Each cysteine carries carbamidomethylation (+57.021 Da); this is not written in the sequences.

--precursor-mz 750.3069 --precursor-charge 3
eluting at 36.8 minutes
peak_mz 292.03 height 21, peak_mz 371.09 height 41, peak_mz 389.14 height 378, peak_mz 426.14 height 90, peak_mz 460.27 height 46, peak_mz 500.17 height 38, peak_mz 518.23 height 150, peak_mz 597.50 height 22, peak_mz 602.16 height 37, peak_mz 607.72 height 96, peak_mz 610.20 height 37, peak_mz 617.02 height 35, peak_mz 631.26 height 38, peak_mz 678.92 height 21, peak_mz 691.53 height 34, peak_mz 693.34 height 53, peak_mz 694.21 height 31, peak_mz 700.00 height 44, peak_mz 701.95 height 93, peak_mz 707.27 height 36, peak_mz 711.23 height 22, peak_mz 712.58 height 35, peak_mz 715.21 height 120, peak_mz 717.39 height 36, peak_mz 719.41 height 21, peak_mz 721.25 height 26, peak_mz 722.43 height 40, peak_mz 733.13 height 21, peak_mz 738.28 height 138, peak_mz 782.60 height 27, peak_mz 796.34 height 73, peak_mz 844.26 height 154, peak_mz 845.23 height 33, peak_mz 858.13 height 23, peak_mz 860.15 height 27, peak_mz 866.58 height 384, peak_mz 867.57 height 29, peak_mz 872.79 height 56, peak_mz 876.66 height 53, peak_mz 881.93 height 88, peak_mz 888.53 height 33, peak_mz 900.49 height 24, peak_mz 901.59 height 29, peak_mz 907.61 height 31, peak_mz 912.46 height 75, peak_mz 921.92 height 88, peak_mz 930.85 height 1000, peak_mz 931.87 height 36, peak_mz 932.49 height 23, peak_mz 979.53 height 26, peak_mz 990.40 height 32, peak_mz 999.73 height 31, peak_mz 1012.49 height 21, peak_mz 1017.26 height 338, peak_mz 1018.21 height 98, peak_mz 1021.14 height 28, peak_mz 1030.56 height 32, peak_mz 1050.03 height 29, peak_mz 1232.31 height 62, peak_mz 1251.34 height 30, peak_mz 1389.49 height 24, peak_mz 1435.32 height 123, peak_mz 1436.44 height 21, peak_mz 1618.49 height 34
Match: [Gln->pyro-Glu]-QSARPST[Phospho]PEPDCTQLEPTGD [fairly confident]; [Gln->pyro-Glu]-QSARPS[Phospho]TPEPDCTQLEPTGD [doubtful]
The fragments leave the site open.
Elemental formula: C88H138N25O40PS | Explained intensity: 64% | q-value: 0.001 | Organism: Mus musculus | Observed mass: 2247.899 Da | Order not fixed by the main ion series: Q1-A3, P5-S6, T7-E9, P10-C12, T13-Q14, T18-D20
Peaks accounted for (top candidate): 292.03 y3 | 371.09 y4-H2O | 389.14 y4 | 426.14 b4 | 460.27 b9-H3PO4²⁺ | 500.17 y5-H2O | 518.23 y5 | 607.72 y11-H2O²⁺ | 610.20 b6 | 631.26 y6 | 693.34 b7-H3PO4 | 694.21 b7-H3PO4+i | 866.58 b15²⁺ | 881.93 b16-H3PO4²⁺ | 921.92 b16-H2O²⁺ | 930.85 b16²⁺ | 979.53 b17²⁺ | 990.40 y17²⁺ | 1017.26 b9 | 1018.21 b9+i | 1232.31 y11 | 1389.49 b12 | 1618.49 b14

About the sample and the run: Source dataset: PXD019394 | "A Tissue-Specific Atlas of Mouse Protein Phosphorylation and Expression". The analysed material came from Mus musculus. Sample conditions: run type: fraction series; material: testis; extract: phosphopeptides, SCX-IMAC enrichment; fraction: 4. The proteins were cleaved with trypsin. Acquired on LTQ Orbitrap with CID. The fragment scans are low resolution (about ±0.5 m/z).